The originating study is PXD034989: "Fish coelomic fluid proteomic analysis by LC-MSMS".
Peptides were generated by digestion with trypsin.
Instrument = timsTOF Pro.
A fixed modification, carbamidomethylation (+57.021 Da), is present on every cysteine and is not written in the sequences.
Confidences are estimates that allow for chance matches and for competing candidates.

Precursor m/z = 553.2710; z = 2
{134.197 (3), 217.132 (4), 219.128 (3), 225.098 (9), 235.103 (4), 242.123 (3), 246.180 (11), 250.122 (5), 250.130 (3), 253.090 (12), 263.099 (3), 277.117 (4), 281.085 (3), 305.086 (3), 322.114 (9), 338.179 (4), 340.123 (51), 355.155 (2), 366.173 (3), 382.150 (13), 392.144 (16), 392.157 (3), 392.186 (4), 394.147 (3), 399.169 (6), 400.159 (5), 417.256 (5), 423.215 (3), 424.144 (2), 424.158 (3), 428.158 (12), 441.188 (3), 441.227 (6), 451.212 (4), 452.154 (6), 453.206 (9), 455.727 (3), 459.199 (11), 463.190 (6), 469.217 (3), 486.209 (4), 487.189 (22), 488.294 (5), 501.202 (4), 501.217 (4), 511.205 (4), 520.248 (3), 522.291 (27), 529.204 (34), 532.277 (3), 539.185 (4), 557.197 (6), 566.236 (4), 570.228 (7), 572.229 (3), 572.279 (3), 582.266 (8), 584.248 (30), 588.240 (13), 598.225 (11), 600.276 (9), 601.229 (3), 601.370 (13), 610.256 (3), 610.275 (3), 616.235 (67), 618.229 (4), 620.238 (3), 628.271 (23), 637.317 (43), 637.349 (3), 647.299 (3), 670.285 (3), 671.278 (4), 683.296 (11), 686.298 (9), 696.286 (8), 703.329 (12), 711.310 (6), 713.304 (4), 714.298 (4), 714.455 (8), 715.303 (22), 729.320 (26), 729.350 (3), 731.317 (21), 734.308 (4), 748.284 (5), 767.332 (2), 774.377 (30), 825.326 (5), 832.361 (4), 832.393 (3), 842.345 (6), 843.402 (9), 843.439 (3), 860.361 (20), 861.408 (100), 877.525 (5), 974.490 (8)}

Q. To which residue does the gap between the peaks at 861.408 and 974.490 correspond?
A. They sit 113.082 apart, and that matches leucine or isoleucine (L/I) (residue mass 113.084).

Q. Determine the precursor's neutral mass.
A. Mass (neutral) 1104.527 Da, computed as (m/z − 1.00728) × 2.

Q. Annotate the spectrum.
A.
y2+	246.180
y4+	522.291
y5+	637.317
y6+	774.377
y7+	861.408
y8+	974.490
b4+	469.217
b5+	584.248
b6+	731.317
b7+	860.361
y7-H2O+	843.402
b4-H2O+	451.212
b5-H2O+	566.236
b6-H2O+	713.304
b7-H2O+	842.345
a4+	441.227
a7+	832.361
int. SHD-H2O	322.114
int. ISH	338.179
int. SHD	340.123
int. DFE	392.144
int. HDF	400.159
int. ISHD	453.206
int. SHDF	487.189
int. HDFE	529.204

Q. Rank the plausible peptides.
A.
1. MISHDFEVK	confident

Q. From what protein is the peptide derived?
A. Alpha-2-macroglobulin-like (LOC113115108, A0A6P6QY51, Carassius auratus), residues 238 to 246 (not unique: other genes encoding it, 42).

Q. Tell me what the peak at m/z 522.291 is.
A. For m/z 522.291, the assignment is y4+: the last 4 residues (FEVK), charge 1+.